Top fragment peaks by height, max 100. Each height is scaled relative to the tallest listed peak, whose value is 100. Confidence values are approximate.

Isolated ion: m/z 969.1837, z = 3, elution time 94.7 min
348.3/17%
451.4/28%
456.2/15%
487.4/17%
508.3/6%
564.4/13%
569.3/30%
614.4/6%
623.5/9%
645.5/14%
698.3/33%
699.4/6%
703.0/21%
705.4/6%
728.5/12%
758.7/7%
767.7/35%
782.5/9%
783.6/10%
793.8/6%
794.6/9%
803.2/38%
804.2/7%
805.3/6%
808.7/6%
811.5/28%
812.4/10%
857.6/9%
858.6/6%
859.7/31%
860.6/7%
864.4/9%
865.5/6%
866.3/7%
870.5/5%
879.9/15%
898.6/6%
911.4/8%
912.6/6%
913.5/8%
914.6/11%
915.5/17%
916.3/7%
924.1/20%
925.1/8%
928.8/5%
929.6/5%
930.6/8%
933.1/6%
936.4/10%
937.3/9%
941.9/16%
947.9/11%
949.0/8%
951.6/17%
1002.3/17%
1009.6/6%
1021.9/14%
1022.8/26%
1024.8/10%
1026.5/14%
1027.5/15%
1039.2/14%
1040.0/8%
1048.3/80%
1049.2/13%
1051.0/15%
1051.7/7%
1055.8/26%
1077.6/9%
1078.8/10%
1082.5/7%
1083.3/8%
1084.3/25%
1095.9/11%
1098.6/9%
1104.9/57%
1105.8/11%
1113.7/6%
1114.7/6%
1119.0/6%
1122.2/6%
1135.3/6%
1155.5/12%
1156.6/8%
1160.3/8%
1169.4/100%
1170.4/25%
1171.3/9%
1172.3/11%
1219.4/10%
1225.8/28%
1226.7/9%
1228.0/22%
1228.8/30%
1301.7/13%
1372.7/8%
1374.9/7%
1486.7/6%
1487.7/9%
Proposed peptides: {"[TMTpro]-C[Trioxidation]LELFTELAEDK[TMTpro]ENYK[TMTpro]": "90%"}
PTMs: a TMTpro tag on the N-terminus, trioxidation on C1, a TMTpro tag on K12 and a TMTpro tag on K16
Formula: C110[13C]21H208N22[15N]6O42S
Monoisotopic mass: 2904.5248 Da
Matched intensity: 45%
Bond coverage: 14 of 15
Protein's organism: Homo sapiens
Peak identities:
* 451.4 = y1
* 456.2 = b1
* 569.3 = b2
* 614.4 = y2
* 645.5 = y5^2+
* 698.3 = b3
* 699.4 = b3 iso1
* 703.0 = y6^2+
* 728.5 = y3
* 767.7 = y7^2+
* 803.2 = y8^2+
* 811.5 = b4
* 812.4 = b4 iso1
* 857.6 = y4
* 859.7 = y9^2+
* 924.1 = y10^2+
* 1048.3 = y12^2+
* 1104.9 = y13^2+
* 1169.4 = y14^2+
* 1219.4 = b15-H2O^2+
* 1225.8 = y15^2+
* 1228.0 = b15^2+
* 1301.7 = b8
* 1372.7 = b9

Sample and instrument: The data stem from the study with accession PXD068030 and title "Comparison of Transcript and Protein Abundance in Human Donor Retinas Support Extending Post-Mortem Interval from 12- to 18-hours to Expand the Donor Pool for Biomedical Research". Sample species: Homo sapiens. Sample conditions: material: retina (macular punch inferior to fovea); mixed in multiplex: post-mortem interval 12 h and 18 h, 7 donors; fraction: high pH fraction 29% acetonitrile. The proteins were cleaved with trypsin. The spectra come from Orbitrap Eclipse, and fragmentation was by CID. Low-resolution MS/MS; allow 0.5 m/z on fragment masses.